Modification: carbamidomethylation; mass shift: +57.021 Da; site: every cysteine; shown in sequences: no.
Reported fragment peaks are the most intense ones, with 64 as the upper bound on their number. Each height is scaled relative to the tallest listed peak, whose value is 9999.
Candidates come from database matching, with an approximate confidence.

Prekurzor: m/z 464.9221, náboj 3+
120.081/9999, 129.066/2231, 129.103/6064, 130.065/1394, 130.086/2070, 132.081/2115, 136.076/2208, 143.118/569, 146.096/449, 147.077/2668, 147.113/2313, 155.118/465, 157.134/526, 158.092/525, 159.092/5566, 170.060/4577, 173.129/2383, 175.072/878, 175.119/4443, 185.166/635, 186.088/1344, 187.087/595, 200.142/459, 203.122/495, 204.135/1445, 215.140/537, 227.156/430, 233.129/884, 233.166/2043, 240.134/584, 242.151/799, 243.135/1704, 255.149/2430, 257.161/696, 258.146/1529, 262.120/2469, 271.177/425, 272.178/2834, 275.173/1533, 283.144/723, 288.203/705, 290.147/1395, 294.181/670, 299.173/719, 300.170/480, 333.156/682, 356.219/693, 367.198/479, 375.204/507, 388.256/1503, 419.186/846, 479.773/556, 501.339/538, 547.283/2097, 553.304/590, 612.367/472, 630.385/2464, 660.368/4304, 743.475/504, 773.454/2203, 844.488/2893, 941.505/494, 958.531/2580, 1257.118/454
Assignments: y(1) = 175.119 | y(2) = 290.147 | y(3) = 419.186 | y(4) = 547.283 | y(5) = 660.368 | y(6) = 773.454 | y(7) = 844.488 | y(8) = 958.531 | y(8)^2+ = 479.773 | y(9)^2+ = 553.304 | b(2) = 175.072 | y(1)-NH3 = 158.092 | y(8)-NH3 = 941.505 | a(2) = 147.077 | int. NAL = 299.173 | int. FNA = 333.156 | int. LFN = 375.204 | imm F = 120.081
Proposed peptide: SSLFNALLKEDR
Confidence: 0.99
Mods: none
Formula: C61H101N17O20
Mass error: +2.6 ppm
Bonds covered: 10 of 11
Taxon: Treponema denticola
Neutral mass: 1391.744 Da
Residues the ladder does not order: none

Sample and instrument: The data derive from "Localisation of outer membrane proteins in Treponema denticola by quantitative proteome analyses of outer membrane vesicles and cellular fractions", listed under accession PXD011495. The sample was prepared from Treponema denticola ATCC 35405. Sample conditions: strain: ATCC 35405. The digestion used trypsin. Fragmentation: HCD; instrument: Q Exactive.